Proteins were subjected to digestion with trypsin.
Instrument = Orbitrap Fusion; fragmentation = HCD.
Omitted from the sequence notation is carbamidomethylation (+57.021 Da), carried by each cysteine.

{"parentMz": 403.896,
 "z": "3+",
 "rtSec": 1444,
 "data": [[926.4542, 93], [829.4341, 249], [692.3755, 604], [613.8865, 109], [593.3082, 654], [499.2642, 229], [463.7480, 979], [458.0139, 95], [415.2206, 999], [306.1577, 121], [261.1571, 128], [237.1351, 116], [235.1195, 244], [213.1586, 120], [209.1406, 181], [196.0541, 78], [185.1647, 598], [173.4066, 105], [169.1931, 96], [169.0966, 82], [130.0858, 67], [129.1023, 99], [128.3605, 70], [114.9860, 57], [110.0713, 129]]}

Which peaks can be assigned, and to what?
y3 = 261.1571 | y7 = 593.3082 | y8 = 692.3755 | y9 = 829.4341 | y9^2 = 415.2206 | y10^2 = 463.7480 | y11^2 = 499.2642 | b2 = 213.1586 | y1-H2O = 129.1023 | y1-NH3 = 130.0858 | a2 = 185.1647 | int. AP = 169.0966 | int. HV-CO = 209.1406 | int. PH = 235.1195 | int. HV = 237.1351 | int. APH = 306.1577 | imm(H) = 110.0713

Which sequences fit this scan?
* VIAPHVGGAFGGK, 0.99

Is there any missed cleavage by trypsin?
Zero.

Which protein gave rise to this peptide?
Carbon monoxide dehydrogenase large chain (cutL4, A0A0D8FQ56), residues 235 to 247.

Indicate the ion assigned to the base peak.
m/z 415.2206 is y9^2: the last 9 residues (HVGGAFGGK), charge 2+.

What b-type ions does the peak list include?
b2.